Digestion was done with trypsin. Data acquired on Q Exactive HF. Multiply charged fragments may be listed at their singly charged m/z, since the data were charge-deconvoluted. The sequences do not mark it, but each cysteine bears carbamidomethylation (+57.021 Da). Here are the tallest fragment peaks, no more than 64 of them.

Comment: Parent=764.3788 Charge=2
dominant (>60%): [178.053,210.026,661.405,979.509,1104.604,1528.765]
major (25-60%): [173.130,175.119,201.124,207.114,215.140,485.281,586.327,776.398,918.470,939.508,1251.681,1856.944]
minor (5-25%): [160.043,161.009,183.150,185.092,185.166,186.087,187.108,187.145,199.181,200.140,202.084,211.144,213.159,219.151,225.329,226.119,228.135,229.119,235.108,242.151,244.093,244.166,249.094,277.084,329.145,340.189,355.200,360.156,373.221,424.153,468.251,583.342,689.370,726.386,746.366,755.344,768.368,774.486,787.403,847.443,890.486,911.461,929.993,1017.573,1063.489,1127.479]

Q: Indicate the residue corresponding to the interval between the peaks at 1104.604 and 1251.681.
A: Observed difference: 147.077. Matching residue: phenylalanine (F). Residue mass: 147.068.

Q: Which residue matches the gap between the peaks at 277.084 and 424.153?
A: The peaks are 147.069 apart, matching phenylalanine (F) with residue mass 147.068.

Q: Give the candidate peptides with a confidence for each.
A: M[+15.9949]EFSNEIPIYIR - 99%

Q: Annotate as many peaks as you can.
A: 175.119 y1 | 661.405 y5 | 774.486 y6 | 1017.573 y8 | 1104.604 y9 | 1251.681 y10 | 277.084 b2 | 424.153 b3 | 360.156 b3-CH4SO | 249.094 a2 | 340.189 internal EIP

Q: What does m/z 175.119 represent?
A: m/z 175.119 corresponds to y1, i.e. the last residue (R), charge 1+.

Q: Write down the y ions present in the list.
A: y1, y5, y6, y8, y9 and y10.

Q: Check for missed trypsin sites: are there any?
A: There are none.

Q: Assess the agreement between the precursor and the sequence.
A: We calculate m/z 764.3792, so the error is -0.6 ppm.